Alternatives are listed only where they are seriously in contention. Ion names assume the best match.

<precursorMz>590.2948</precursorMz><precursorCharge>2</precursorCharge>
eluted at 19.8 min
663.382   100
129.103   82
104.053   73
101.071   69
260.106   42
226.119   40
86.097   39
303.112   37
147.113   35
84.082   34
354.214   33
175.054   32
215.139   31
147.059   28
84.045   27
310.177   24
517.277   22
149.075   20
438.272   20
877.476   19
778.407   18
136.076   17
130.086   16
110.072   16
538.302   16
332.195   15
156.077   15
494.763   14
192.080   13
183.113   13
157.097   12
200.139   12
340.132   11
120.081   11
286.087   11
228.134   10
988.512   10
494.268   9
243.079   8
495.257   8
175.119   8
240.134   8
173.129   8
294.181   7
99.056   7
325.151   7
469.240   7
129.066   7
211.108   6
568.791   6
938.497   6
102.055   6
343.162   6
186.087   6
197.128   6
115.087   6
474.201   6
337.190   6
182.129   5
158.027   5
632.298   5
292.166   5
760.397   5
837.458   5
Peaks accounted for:
imm Q-NH3	84.045
imm K-NH3	84.082
imm Q	101.071
imm M	104.053
y1-H2O+	129.103
y1-NH3+	130.086
imm Y	136.076
a1+	147.059
y1+	147.113
b1+	175.054
b2-NH3+	286.087
y2-H2O+	292.166
b2+	303.112
y2+	310.177
y5++	332.195
internal QVD	343.162
internal PQK	354.214
y3+	438.272
internal DPQK	469.240
y8-H2O++	494.268
y8-NH3++	494.763
internal PQKY	517.277
y5+	663.382
y6-H2O+	760.397
y6+	778.407
y7+	877.476
y8-NH3+	988.512
Candidate: [Carbamyl]-MQVDPQKYK (near certain)
Mods: carbamylation on the N-terminus
Chemical formula: C51H82N14O16S
Theoretical neutral mass: 1178.5754 Da
Mass error: -0.3 ppm
Intensity explained: 63%
Backbone bonds with an ion: 7 of 8
Protein match: Solute carrier family 25 member 3 (SLC25A3, Q00325)
Residues: 93-101
Neutral mass: 1178.575 Da
Residues whose order the peaks leave open: P5-Q6

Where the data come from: Sample species: Homo sapiens. Conditions of this sample: material: lung tissue; clinical group: lung squamous cell carcinoma tumor; method: label-free LC-MS/MS, Q Exactive, basic reversed-phase fractionation; fraction: bRPLC fraction 06. Digestion of the proteins employed trypsin. These are HCD spectra.